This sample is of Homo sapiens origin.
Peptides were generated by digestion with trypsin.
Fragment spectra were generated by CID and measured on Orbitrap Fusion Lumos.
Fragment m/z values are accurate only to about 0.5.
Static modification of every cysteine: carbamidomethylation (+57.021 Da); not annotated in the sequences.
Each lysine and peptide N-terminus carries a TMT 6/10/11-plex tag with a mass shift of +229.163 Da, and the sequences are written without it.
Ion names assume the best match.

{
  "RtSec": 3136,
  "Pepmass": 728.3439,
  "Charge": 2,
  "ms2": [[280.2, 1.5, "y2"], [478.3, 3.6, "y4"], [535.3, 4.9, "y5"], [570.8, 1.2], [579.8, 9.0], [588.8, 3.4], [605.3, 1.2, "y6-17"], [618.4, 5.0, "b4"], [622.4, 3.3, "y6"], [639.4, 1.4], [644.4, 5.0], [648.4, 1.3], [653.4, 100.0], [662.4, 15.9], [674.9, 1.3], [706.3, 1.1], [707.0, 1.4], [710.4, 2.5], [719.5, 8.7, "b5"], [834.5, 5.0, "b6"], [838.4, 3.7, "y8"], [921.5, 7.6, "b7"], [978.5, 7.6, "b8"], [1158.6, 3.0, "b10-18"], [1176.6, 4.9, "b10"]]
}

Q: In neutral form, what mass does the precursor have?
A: 1454.673 Da, where the mass equals 2 times (m/z − 1.00728).

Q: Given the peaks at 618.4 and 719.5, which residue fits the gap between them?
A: The interval measures 101.1 and matches threonine (T), residue mass 101.0.

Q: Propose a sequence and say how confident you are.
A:
* SDSVTDSGPTFN (confidence 99%)